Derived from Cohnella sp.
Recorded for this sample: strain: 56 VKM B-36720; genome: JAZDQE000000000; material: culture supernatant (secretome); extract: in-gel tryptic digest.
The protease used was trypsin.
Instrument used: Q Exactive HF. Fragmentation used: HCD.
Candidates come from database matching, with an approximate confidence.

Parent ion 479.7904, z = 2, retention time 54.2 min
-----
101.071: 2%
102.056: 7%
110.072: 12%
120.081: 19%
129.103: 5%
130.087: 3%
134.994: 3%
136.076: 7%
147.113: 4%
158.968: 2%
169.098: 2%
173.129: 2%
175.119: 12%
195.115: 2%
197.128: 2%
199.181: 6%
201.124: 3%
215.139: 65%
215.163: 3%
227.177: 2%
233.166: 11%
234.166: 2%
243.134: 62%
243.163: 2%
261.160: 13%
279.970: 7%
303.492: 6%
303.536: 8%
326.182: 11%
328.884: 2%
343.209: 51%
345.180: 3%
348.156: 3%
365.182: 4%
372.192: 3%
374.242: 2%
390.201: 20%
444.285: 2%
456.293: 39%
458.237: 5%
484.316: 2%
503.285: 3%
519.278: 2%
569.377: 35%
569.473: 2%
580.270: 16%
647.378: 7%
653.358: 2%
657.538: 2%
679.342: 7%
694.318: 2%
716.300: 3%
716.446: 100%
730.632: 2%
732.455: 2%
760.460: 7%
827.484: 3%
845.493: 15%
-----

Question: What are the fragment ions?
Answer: y1 +R at 175.119 | y3 +PA at 343.209 | y4 +I at 456.293 | y5 +L at 569.377 | y6 +F at 716.446 | y7 +E at 845.493 | b2 +LE at 243.134 | b3 +F at 390.201 | b4 +L at 503.285 | y3-NH3 at 326.182 | y7-H2O at 827.484 | b3-H2O at 372.192 | a2 at 215.139 | internal-PA at 169.098 | internal-LI-CO at 199.181 | internal-LI at 227.177 | internal-FL-CO at 233.166 | internal-FL at 261.160 | internal-FLI at 374.242 | imm E at 102.056 | imm F at 120.081

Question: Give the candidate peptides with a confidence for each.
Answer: LEFLIPAR
Posterior probability: 0.99

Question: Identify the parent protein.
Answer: Large ribosomal subunit assembly factor BipA (bipA, A0A3D9IR16, Cohnella phaseoli), residues 441 to 448; number of other genes with the same peptide: 1.